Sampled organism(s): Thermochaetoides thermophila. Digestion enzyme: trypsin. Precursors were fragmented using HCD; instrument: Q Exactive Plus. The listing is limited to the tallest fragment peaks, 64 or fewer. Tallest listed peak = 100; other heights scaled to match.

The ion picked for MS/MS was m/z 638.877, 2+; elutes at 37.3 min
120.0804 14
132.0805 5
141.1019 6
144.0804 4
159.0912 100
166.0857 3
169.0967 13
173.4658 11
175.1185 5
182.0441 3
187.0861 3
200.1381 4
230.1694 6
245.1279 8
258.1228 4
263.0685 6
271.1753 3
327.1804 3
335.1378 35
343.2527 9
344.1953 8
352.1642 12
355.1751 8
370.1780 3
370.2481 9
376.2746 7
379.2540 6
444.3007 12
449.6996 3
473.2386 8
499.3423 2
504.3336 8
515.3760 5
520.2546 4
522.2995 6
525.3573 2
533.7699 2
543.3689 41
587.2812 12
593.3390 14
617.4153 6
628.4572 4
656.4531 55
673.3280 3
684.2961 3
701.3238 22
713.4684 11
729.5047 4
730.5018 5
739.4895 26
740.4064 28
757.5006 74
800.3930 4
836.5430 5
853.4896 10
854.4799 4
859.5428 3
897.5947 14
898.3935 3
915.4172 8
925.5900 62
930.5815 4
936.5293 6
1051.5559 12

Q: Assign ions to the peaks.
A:
166.0857,y1
352.1642,y2
520.2546,y4
343.2527,b1
444.3007,b2
543.3689,b3
656.4531,b4
757.5006,b5
925.5900,b7
525.3573,b3-H2O
739.4895,b5-H2O
836.5430,b6-H2O
515.3760,a3
628.4572,a4
729.5047,a5
897.5947,a7
141.1019,internal PA-CO
169.0967,internal PA
258.1228,internal AW
355.1751,internal PAW
120.0804,F immonium
159.0912,W immonium
230.1694,tag ion

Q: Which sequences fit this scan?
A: {"(tmt)-LTVITPAWF": "secure"}

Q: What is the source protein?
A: 5-methyltetrahydropteroyltriglutamate-homocysteine S-methyltransferase-like protein (CTHT_0007760, G0RYS8, Chaetomium thermophilum), residues 152 to 160.

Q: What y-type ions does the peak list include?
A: y1, y2 and y4.